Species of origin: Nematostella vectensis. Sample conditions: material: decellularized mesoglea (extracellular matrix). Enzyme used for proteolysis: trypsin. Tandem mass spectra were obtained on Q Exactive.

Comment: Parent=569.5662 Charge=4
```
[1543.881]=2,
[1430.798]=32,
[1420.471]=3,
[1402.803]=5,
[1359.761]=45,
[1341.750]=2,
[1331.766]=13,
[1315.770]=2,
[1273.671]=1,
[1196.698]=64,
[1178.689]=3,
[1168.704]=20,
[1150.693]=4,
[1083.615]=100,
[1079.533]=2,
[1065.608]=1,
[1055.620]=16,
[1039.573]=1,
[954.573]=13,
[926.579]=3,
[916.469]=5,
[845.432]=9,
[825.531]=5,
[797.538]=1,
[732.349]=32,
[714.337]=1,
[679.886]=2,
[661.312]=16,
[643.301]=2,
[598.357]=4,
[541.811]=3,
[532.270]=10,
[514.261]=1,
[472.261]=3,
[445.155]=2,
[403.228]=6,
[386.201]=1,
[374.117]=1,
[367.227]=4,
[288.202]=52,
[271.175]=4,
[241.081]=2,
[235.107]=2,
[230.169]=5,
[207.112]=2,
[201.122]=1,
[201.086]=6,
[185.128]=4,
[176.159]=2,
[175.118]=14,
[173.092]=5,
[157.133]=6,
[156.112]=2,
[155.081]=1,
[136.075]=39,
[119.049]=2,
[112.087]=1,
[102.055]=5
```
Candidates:
* [+229.1629]-HTK[+229.1629]EEIYAIAEEDLR	confident
Intensity explained: 94%
Bonds covered: 13 of 14
Precursor neutral mass: 2274.236 Da
Residues the ladder does not order: T2-K3
Fragment matches:
  1083.615 b5
  1196.698 b6
  288.202 y2
  1359.761 b7
  136.075 imm(Y)
  732.349 y6
  1430.798 b8
  1168.704 a6
  661.312 y5
  1055.620 a5
  175.118 y1
  1331.766 a7
  954.573 b4
  532.270 y4
  845.432 y7
  201.086 int(AE)
  157.133 int(AI-CO)
  403.228 y3
  230.169 intact tag
  173.092 int(AE-CO)
  825.531 b3
  916.469 y8
  1402.803 a8
  102.055 imm(E)
  185.128 int(AI)
  367.227 b1
  271.175 y2-NH3
  1178.689 b6-H2O
  926.579 a4
  643.301 y5-H2O
  207.112 int(YA-CO)
  1543.881 b9
  235.107 int(YA)
  1341.750 b7-H2O
  1079.533 y9
  445.155 int(AEED)
  1065.608 b5-H2O
  374.117 int(EED)
  386.201 y3-NH3
  514.261 y4-H2O
  714.337 y6-H2O
  797.538 a3
  112.087 imm(R-NH3)